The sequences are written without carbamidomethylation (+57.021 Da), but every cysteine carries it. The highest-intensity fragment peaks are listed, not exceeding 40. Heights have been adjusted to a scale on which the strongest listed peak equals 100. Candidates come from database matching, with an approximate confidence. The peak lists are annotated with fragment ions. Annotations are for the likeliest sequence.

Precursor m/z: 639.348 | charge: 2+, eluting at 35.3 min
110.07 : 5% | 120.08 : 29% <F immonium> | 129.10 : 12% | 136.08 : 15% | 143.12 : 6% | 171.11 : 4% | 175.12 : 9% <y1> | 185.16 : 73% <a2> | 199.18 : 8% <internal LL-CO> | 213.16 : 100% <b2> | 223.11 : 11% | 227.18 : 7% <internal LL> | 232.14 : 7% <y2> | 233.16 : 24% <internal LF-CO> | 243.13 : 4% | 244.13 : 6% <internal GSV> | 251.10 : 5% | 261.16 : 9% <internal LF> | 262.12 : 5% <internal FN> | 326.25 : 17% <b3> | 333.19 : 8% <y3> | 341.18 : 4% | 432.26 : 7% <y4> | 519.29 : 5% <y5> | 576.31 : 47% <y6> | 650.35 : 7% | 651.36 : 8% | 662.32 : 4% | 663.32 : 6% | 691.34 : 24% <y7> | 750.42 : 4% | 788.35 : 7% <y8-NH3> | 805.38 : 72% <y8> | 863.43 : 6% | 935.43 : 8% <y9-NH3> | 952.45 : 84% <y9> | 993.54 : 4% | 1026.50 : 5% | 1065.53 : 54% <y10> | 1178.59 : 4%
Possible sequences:
1. VLLFNDGSVTGR	secure, 99%
Mods: none | Chemical formula: C56H92N16O18 | Calculated monoisotopic mass: 1276.6776 Da | Intensity explained: 84% | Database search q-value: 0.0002 | Organism: Anaerostipes caccae | Precursor neutral mass: 1276.681 Da

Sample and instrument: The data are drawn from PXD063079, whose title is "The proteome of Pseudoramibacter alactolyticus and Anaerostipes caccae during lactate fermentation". Species in the dataset: Anaerostipes caccae and Pseudoramibacter alactolyticus. Sample details: material: cells; time: mid-exponential phase. The proteins had been digested by trypsin. The measurements used Q Exactive as the mass spectrometer and HCD for fragmentation.